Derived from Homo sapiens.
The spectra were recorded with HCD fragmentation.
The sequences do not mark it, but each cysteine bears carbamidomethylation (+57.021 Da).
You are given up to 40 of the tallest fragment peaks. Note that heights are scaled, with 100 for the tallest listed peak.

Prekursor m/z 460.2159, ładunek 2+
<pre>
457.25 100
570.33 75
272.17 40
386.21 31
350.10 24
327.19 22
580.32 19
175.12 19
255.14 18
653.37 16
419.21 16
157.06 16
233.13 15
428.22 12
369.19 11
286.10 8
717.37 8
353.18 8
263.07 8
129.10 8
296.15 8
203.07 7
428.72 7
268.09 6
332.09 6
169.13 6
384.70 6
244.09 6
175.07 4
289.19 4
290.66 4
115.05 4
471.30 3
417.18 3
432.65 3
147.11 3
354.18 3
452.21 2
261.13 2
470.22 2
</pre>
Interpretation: SDM[Oxidation]LANPR (99%)
Elemental formula: C36H62N12O14S
Calculated mass: 918.4229 Da
Mass error: -6.2 ppm
Bonds covered: 6 of 7
Stretches of unproven order: S1-D2
Ion assignments:
- y1, 175.12
- y2, 272.17
- y3, 386.21
- y4, 457.25
- y5, 570.33
- y6, 717.37
- b2, 203.07
- b3, 350.10
- y2-NH3, 255.14
- y3-NH3, 369.19
- y6-CH4SO, 653.37
- b3-CH4SO, 286.10
- b3-H2O, 332.09
- b5-CH4SO, 470.22
- a2, 175.07
- int. M[Oxidation]L-CO, 233.13
- int. M[Oxidation]L, 261.13
- int. DM[Oxidation], 263.07